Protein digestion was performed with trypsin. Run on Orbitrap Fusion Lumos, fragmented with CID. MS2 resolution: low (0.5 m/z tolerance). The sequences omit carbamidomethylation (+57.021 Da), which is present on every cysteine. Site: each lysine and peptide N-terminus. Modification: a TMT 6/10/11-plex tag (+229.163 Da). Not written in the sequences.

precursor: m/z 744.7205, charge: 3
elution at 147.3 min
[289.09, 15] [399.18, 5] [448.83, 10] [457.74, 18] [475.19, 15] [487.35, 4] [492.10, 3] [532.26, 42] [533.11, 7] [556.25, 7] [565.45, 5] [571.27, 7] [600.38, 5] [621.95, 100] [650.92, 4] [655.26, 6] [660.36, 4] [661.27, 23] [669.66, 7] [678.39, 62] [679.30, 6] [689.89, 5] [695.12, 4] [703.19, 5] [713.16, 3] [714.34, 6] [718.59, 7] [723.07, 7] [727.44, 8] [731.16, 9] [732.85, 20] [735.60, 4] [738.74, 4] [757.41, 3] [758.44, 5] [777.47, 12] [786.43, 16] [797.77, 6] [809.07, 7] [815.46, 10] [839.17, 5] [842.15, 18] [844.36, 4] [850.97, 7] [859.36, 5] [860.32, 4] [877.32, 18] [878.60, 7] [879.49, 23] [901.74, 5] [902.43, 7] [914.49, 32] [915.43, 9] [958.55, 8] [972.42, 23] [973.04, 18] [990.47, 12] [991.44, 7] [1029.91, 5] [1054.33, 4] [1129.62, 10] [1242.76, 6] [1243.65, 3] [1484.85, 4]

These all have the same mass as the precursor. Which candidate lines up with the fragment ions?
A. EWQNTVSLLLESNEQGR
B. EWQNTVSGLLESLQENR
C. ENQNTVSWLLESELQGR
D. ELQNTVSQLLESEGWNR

D - ELQNTVSQLLESEGWNR.

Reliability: confident, 99%
Fragment assignments: y(2) at 289.09, b(6)++ at 457.74, y(3) at 475.19, y(4) at 532.26, y(4) isotope at 533.11, b(8)-H2O++ at 556.25, b(8)++ at 565.45, b(3) at 600.38, b(9)++ at 621.95, y(11)-H2O++ at 650.92, y(5) at 661.27, b(10)++ at 678.39, b(4) at 714.34, b(12)-H2O++ at 777.47, b(12)++ at 786.43, b(5) at 815.46, b(13)-H2O++ at 842.15, b(13)++ at 850.97, y(7)-H2O at 859.36, y(7) at 877.32, b(14)++ at 879.49, b(6) at 914.49, b(6) isotope at 915.43, b(15)++ or y(8)-H2O at 972.42, y(8) at 990.47, y(8) isotope at 991.44, b(8) at 1129.62, b(9) at 1242.76, b(9) isotope at 1243.65, b(11) at 1484.85